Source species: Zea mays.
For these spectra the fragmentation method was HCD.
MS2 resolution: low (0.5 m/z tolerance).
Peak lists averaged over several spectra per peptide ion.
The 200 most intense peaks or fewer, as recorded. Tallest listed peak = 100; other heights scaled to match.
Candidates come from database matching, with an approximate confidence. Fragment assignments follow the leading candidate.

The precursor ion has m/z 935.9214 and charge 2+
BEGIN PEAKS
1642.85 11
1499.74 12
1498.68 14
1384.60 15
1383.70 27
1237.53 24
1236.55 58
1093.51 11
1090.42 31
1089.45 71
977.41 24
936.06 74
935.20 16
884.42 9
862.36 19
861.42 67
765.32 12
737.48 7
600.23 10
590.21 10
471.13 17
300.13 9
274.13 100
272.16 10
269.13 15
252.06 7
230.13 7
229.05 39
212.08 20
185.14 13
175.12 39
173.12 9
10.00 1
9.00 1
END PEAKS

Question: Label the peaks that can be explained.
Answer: y1 +R at 175.12, y2 +V at 274.13, y7 at 861.42, y9 +LD at 1089.45, y10 +F at 1236.55, y11 +F at 1383.70, y12 +D at 1498.68, y14 +GS at 1642.85, b2 +NN at 229.05, b2-NH3 at 212.08, b3-NH3 at 269.13, b5-NH3 at 471.13, b7-NH3 at 765.32, y7 iso1 at 862.36, y9 iso1 at 1090.42, y10 iso1 at 1237.53, y11 iso1 at 1384.60, y12 iso1 at 1499.74

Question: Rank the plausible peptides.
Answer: NNGSDFFLDFSTHDVR, 99%

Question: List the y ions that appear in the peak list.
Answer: y1, y2, y7, y9, y10, y11, y12 and y14.

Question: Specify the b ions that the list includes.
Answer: b2.

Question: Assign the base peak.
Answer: The peak at m/z 274.13 comes from y2, that is, the last 2 residues (VR), charge 1+.

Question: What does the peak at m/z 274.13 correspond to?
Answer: m/z 274.13 is assigned as y2, that is, the last 2 residues (VR), charge 1+.